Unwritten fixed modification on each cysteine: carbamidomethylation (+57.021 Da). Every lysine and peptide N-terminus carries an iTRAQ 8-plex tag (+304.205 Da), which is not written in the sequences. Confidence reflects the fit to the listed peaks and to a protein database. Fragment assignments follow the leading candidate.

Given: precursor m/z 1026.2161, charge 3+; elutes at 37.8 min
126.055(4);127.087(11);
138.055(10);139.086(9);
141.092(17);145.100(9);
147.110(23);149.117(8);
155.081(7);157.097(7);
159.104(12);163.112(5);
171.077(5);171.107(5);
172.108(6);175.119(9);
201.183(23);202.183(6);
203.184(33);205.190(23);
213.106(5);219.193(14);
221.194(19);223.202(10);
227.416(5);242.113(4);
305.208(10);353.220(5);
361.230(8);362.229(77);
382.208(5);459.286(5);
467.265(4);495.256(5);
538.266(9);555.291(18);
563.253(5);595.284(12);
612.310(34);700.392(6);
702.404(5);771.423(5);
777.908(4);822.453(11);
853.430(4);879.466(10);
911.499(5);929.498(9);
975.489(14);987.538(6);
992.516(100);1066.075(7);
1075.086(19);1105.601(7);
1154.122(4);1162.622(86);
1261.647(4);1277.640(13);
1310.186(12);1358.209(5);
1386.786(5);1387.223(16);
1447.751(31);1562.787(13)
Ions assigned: y10 = 992.516, y12 = 1162.622, b1 = 362.229, y6 = 612.310, y5 = 555.291, y10-NH3 = 975.489, y6-NH3 = 595.284, y8 = 822.453, int PG-CO = 127.087, y9 = 879.466, y5-NH3 = 538.266, b8 = 929.498, y1 = 175.119, y19-NH3++ = 1066.075, int PG = 155.081, y11 = 1105.601, b5 = 700.392, int PGKD = 702.404, int P[Oxidation]G = 171.077, y26++ = 1358.209, b2 = 459.286, b6 = 771.423, int PGS = 242.113
Peptide: GPPGSAGTPGKDGLNGLP[Oxidation]GPIGP[Oxidation]P[Oxidation]GPR
Confidence in the match: 0.35
Runners-up: GPPGSAGTPGKDGLNGLP[Oxidation]GPIGPP[Oxidation]GP[Oxidation]R [0.35]
Measured neutral mass: 3075.626 Da

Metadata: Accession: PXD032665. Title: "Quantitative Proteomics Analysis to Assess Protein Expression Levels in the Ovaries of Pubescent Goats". Derived from Capra hircus. Digestion enzyme: trypsin. Data were collected on Q Exactive HF.